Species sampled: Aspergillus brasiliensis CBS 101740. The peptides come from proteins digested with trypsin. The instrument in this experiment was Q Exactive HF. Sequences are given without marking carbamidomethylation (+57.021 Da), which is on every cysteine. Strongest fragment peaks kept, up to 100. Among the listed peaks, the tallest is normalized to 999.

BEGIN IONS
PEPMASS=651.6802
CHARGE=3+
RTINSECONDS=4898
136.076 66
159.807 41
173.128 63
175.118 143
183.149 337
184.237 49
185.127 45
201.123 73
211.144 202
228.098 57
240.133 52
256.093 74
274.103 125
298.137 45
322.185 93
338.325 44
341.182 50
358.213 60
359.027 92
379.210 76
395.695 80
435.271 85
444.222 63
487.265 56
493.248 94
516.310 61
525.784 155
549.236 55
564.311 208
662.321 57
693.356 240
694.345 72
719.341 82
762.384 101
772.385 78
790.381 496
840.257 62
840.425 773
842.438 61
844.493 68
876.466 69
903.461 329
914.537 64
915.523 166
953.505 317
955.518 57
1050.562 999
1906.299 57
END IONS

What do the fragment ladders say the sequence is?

Precursor at m/z 651.6802 and 3+, hence neutral mass 1952.019 Da.

y fragments, read from the C-terminus, starting with one water and one proton (19.018):
y1 175.118: +156.100 = R
y2 322.185: +147.067 = F
y3 435.271: +113.086 = L/I
y4 564.311: +129.040 = E
y5 693.356: +129.045 = E
y6 840.425: +147.069 = F
y7 953.505: +113.080 = L/I
y8 1050.562: +97.057 = P
Intact peptide (MH+) less the final y ion: 902.46 = residues not identified by this step

From a start of one proton (1.007), the b ions read from the N-terminal end:
b 379.210: +378.203 = residues not identified by this step
b 493.248: +114.038 = possibly N, or G + G
b 719.341: +226.093 = a mass that would fit E + P
b 790.381: +71.040 = A
b 903.461: +113.080 = L/I

Partial sequence: [378.203 Da][114.038 Da][226.093 Da]ALPLFEELFR. Leu and Ile weigh the same, so both are written L.

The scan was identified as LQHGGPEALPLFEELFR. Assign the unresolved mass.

378.203 = LQH (calculated 378.202)
114.038 = GG (calculated 114.043)
226.093 = PE (calculated 226.095)
Its calculated mass is 1952.016 Da, and the precursor gives 1952.019.

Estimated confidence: 0.99
Explained peaks: [(175.118, "y1"), (183.149, "int LP-CO"), (185.127, "int AL"), (211.144, "int LP"), (298.137, "int PEA"), (322.185, "y2"), (358.213, "int PLF"), (379.210, "b3"), (395.695, "b8^2"), (435.271, "y3"), (493.248, "b5"), (525.784, "y8^2"), (564.311, "y4"), (693.356, "y5"), (719.341, "b7"), (762.384, "a8"), (790.381, "b8"), (840.425, "y6"), (903.461, "b9"), (953.505, "y7"), (1050.562, "y8")]